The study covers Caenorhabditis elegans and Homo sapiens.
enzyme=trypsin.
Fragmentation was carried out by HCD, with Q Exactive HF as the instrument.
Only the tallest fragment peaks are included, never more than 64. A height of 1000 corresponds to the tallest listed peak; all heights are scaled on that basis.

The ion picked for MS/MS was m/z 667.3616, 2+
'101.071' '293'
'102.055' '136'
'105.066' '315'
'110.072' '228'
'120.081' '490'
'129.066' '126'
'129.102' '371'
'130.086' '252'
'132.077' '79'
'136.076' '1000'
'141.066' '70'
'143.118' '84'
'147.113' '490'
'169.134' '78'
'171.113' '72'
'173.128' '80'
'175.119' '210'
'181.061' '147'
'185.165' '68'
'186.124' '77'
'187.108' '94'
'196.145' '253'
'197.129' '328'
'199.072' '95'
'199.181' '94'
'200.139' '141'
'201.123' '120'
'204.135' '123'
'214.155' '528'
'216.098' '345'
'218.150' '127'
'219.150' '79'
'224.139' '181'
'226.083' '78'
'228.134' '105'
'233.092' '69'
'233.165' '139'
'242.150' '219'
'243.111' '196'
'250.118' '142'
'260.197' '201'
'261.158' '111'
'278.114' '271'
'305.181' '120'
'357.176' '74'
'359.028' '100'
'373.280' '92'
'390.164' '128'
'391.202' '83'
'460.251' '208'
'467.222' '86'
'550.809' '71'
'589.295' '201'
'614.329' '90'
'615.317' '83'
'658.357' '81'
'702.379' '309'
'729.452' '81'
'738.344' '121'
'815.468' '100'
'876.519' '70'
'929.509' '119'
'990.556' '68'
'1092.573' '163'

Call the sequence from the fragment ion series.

The precursor's neutral mass is 1332.709 Da, given m/z 667.3616 and charge 2+.

With water plus a proton (19.018) as the starting point, the y ladder from the C-terminus reads:
y1 147.113: +128.095 = K
y2 218.150: +71.037 = A
y4 460.251: +242.101 = perhaps N + Q (order unknown)
y5 589.295: +129.044 = E
y6 702.379: +113.084 = L/I
y7 815.468: +113.089 = L/I
y8 929.509: +114.041 = N
y9 1092.573: +163.064 = Y
Subtracting the last y ion from MH+: 241.14 = perhaps L/I + Q (order unknown)

What the steps support is [241.14]YNLLE[242.101]AK; they leave the rest open. L = Leu or Ile.

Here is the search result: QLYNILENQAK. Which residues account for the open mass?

241.14 Da is QL, whose residues add up to 241.143.
242.101 Da is NQ, whose residues add up to 242.102.
Peptide mass: 1332.704 Da (calculated).

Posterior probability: 99%
Annotation:
147.113: y1+
218.150: y2+
460.251: y4+
589.295: y5+
702.379: y6+
815.468: y7+
929.509: y8+
1092.573: y9+
242.150: b2+
129.102: y1-H2O+
130.086: y1-NH3+
200.139: y2-H2O+
201.123: y2-NH3+
224.139: b2-H2O+
614.329: b5-H2O+
615.317: b5-NH3+
101.071: a1+
214.155: a2+
658.357: parent-H2O++
228.134: int NI
243.111: int NQ
250.118: int YN-CO
278.114: int YN
357.176: int LEN
102.055: immonium E
136.076: immonium Y